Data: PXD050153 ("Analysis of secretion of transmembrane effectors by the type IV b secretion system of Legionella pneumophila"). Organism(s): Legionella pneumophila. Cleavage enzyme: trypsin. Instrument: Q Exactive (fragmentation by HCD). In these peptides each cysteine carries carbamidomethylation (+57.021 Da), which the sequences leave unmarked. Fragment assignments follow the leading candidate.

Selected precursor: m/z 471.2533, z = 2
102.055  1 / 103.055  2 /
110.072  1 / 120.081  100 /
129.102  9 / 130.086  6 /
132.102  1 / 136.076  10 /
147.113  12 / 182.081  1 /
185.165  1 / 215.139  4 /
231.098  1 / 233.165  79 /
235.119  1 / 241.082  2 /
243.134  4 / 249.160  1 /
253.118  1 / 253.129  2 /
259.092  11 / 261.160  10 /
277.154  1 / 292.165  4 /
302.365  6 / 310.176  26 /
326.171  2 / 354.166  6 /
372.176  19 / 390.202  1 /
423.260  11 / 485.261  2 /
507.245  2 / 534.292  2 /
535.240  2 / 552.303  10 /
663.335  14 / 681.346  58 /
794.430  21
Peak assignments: 120.081 = immonium F; 233.165 = a2; 681.346 = y5; 310.176 = y2; 794.430 = y6; 372.176 = IEE internal; 663.335 = y5-H2O; 147.113 = y1; 259.092 = EE internal; 423.260 = y3; 136.076 = immonium Y; 261.160 = b2; 552.303 = y4; 129.102 = y1-H2O; 354.166 = IEE-H2O internal; 130.086 = y1-NH3; 243.134 = IE internal; 215.139 = IE-CO internal; 292.165 = y2-H2O; 534.292 = y4-H2O; 535.240 = EELY internal; 485.261 = IEEL internal; 241.082 = EE-H2O internal; 249.160 = LY-CO internal; 277.154 = LY internal; 102.055 = immonium E; 231.098 = EE-CO internal; 390.202 = b3
Top hit: FIEELYK (prob. 0.99)
Modifications: none | Molecular formula: C46H68N8O13 | Calculated mass: 940.4906 Da | Share of listed intensity explained: 95% | Bond coverage: 6 of 6 | Measured neutral mass: 940.492 Da | Stretches of unproven order: none